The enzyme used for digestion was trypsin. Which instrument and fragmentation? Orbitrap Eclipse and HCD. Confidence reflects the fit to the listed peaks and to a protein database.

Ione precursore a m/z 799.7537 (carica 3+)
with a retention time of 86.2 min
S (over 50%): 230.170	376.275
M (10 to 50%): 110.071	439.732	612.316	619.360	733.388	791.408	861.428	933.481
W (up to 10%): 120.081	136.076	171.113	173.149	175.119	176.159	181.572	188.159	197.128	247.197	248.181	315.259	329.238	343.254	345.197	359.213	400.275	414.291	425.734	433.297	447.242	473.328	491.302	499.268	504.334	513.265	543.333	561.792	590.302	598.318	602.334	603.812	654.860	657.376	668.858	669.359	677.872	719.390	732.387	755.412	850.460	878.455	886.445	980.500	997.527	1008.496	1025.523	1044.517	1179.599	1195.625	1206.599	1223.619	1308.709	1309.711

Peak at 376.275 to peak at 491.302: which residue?
The residue matching the gap of 115.027 is aspartate (D), residue mass 115.027.

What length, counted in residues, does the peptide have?
Its length is 17 residues.

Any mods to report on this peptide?
Yep: a TMT 6/10/11-plex tag on the N-terminus and a TMT 6/10/11-plex tag on K17.

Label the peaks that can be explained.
[(120.081, "immonium F"), (230.170, "cleaved tag"), (376.275, "y1"), (439.732, "b5(2+)"), (491.302, "y2"), (513.265, "b6(2+)"), (561.792, "b7(2+)"), (602.334, "y3-NH3"), (612.316, "b8(2+)"), (619.360, "y3"), (668.858, "b9(2+)"), (669.359, "b9(2+) iso1"), (732.387, "b4-NH3"), (791.408, "y5"), (850.460, "a5"), (861.428, "b5-NH3"), (878.455, "b5"), (933.481, "y7"), (997.527, "a6"), (1008.496, "b6-NH3"), (1025.523, "b6"), (1044.517, "y8-NH3"), (1195.625, "a8"), (1206.599, "b8-NH3"), (1223.619, "b8")]

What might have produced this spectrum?
[+229.1629]-FSREEFPTLQAAGDQDK[+229.1629] (prob. 99%)

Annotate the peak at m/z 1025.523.
You are looking at b6 at m/z 1025.523, which corresponds to the first 6 residues (FSREEF), charge 1+.

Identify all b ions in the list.
b5, b6, b7, b8 and b9.

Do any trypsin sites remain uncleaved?
1, C-terminal to R3.

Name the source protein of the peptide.
Protein PRRC2A (Prrc2a, Q7TSC1), residues 165 to 181.